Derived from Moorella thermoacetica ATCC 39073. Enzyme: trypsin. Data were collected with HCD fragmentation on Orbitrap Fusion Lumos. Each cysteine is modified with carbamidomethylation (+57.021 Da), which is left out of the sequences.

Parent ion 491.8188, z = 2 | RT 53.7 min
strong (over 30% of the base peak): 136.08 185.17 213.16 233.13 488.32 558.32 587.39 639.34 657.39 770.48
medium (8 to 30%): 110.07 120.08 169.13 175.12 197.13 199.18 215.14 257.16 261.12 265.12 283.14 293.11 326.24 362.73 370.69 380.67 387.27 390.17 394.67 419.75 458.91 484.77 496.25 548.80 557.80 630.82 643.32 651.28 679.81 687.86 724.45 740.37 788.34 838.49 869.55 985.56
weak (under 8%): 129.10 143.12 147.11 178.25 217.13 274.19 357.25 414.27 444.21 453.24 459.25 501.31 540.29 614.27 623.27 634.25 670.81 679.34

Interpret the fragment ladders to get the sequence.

From precursor m/z 491.8188 and charge 2+, the neutral mass comes to 981.623 Da.

y series (read from the C-terminus; start 19.018, water plus a proton):
y1 147.11: +128.09 = K
y3 357.25: +210.14 = a gap that could be L/I + P
y4 414.27: +57.02 = G
y5 501.31: +87.04 = S
y6 558.32: +57.01 = G
y7 657.39: +99.07 = V
y8 770.48: +113.09 = L/I
y9 869.55: +99.07 = V
Subtract the last y ion from the whole peptide (MH+): 113.08 = L/I

b series, N-terminal residue first, counted from a proton (1.007):
b2 213.16: +212.15 = a gap that could be L/I + V
b3 326.24: +113.08 = L/I

What the steps support is LVLVGSG<210.14>K; they leave the rest open. Mass does not tell L from I, so L stands for either.

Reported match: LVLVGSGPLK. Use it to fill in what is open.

210.14 Da is PL, whose residues add up to 210.137.
Total: 981.622 Da calculated, 981.623 Da from the precursor.

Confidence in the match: high, 99%
Ions assigned:
  147.11 y1 +K
  357.25 y3 +PL
  414.27 y4 +G
  501.31 y5 +S
  558.32 y6 +G
  657.39 y7 +V
  770.48 y8 +L
  869.55 y9 +V
  213.16 b2 +LV
  326.24 b3 +L
  129.10 y1-H2O
  185.17 a2
Probably mixed in: VPYEFNHVTIVR (3+), giving y1 175.12, b2 197.13, y2 274.19, y3 387.27, y4 488.32, y5 587.39, y6 724.45, y7 838.49, y8 985.56